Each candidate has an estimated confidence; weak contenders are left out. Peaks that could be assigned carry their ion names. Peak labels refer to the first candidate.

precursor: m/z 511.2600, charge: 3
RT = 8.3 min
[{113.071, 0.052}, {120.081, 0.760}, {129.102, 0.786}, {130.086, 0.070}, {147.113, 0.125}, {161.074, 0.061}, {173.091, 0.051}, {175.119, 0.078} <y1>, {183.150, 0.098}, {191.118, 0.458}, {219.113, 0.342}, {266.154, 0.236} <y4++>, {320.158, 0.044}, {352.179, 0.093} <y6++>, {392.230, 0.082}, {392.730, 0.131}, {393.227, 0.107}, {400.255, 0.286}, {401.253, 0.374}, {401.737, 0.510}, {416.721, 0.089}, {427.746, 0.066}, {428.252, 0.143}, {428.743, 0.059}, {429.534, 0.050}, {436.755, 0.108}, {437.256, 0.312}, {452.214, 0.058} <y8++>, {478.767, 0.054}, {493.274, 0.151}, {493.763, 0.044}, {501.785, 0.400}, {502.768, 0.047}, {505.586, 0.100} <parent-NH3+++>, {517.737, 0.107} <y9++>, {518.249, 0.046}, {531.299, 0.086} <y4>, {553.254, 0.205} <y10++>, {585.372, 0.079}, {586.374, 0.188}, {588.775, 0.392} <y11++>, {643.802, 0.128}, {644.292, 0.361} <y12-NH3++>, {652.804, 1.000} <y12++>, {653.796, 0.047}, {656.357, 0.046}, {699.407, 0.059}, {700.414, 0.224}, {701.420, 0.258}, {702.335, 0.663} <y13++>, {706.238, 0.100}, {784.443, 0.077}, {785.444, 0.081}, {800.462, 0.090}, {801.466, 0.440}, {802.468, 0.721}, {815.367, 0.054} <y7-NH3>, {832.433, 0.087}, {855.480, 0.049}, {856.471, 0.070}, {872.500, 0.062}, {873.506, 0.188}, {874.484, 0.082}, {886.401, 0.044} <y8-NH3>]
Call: KVQAAMAEGDERAR (secure, 99%)
Mods: none; Error: +0.6 ppm; Share of listed intensity explained: 28%; Bond coverage: 9 of 13; Protein match: ROK family protein (Amuc_0590, B2UPF0); Protein's organism: Akkermansia muciniphila; Residues the ladder does not order: A7-E8, G9-D10, E11-A13
Looks chimeric with: FATNGKPGVK (2+), giving 147.113 is y1, 219.113 is b2, 320.158 is b3, 400.255 is y4, 585.372 is y6, 800.462 is y8

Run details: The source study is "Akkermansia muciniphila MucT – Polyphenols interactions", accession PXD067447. This one is from Akkermansia muciniphila ATCC BAA-835. Enzyme used for proteolysis: trypsin. Spectra were acquired by HCD fragmentation; the instrument was Orbitrap Exploris 480.